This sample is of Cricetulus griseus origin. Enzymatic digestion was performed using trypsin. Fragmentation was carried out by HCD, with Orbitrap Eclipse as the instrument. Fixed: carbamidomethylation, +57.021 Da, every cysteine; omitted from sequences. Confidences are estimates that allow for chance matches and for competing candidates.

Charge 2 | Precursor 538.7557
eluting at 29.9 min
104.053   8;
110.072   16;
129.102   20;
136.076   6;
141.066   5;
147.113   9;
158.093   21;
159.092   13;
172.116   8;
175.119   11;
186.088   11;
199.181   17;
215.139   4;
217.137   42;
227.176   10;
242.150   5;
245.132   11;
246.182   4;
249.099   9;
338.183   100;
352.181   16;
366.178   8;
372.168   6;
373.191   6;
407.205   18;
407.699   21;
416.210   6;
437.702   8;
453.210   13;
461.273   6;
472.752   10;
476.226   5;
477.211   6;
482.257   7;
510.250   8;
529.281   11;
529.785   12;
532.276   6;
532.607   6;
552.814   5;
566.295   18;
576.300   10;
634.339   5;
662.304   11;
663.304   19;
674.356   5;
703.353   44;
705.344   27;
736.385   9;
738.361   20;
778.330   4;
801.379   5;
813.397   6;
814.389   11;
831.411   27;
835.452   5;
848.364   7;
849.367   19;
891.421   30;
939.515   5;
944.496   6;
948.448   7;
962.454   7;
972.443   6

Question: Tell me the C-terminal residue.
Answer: Lysine (K)

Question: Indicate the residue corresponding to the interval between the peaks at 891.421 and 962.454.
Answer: Difference 71.033, in line with alanine (A) (residue mass 71.037).

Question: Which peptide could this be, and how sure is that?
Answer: NAWEDSQVK
Est. probability: 99%

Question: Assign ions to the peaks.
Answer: 891.421 y7; 705.344 y6; 158.093 a2; 129.102 y1-H2O; 159.092 imm W; 186.088 b2; 576.300 y5; 147.113 y1; 437.702 y7-NH3^2+; 962.454 y8; 461.273 y4; 372.168 b3; 246.182 y2
Apparently also in the isolation window: MLQHIDYR/2 at m/z 538.27, with 175.119 y1; 245.132 b2; 338.183 y2; 373.191 b3; 453.210 y3; 510.250 b4; 566.295 y4; 703.353 y5; 738.361 b6; 831.411 y6; 944.496 y7